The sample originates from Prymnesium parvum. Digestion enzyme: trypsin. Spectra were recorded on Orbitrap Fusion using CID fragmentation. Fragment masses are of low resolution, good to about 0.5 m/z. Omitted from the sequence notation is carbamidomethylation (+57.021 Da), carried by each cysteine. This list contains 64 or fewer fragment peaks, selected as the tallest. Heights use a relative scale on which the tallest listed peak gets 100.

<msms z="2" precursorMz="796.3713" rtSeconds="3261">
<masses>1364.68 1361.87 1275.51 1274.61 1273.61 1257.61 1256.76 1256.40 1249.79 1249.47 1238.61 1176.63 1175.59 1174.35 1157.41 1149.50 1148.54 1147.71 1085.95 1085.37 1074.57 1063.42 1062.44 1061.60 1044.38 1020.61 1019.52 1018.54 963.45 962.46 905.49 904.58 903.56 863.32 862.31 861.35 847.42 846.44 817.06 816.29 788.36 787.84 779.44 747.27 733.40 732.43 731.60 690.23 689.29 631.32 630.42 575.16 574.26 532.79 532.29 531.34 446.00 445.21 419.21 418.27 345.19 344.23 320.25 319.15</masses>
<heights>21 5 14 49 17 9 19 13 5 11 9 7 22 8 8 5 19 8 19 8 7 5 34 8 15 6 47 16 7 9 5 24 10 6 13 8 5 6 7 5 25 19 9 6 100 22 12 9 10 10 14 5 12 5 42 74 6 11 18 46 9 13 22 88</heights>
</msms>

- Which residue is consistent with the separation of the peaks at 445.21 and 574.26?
  Gap of 129.05 observed, consistent with residue mass 129.04 for glutamate (E).

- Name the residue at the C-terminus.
  Arginine, symbol R.

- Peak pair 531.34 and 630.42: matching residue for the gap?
  The interval measures 99.08 and matches valine (V), residue mass 99.07.

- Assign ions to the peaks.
  319.15 = y3; 418.27 = y4; 531.34 = y5; 630.42 = y6; 731.60 = y7; 846.44 = y8; 903.56 = y9; 1018.54 = y10; 1147.71 = y11; 344.23 = b3; 445.21 = b4; 574.26 = b5; 689.29 = b6; 861.35 = b8; 962.46 = b9; 1061.60 = b10; 1273.61 = b12; 419.21 = y4 iso1; 575.16 = b5 iso1

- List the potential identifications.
  - VEDTEDGDTVLVSGR - 0.99